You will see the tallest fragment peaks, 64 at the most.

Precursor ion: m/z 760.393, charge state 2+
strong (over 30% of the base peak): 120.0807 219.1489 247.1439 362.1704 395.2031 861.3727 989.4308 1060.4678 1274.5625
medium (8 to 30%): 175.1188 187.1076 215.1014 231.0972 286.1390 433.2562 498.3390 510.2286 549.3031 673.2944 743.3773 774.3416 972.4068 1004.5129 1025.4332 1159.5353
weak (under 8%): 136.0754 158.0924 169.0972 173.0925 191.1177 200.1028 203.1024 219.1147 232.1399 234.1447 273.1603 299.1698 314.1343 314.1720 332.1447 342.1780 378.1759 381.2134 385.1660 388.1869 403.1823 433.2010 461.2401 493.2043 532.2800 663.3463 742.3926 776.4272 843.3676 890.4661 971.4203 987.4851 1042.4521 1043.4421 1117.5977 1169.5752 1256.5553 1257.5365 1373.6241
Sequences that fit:
1. TETAINNLNPAFSK (confidence 99%)
PTMs: none; Chemical formula: C66H106N18O23; Order taken from the database: T1-E2, P10-A11, S13-K14
Interpreted peaks: 120.0807 immonium F; 203.1024 a2; 231.0972 b2; 234.1447 y2; 314.1343 b3-H2O; 332.1447 b3; 381.2134 y3; 403.1823 b4; 532.2800 y5-NH3; 549.3031 y5; 663.3463 y6; 776.4272 y7; 890.4661 y8; 987.4851 y9-NH3; 1004.5129 y9; 1117.5977 y10

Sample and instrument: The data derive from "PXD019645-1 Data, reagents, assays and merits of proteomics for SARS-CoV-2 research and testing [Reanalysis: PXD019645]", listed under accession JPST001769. Cleaved with trypsin. The mass spectrometer used for acquisition was Orbitrap Fusion Lumos.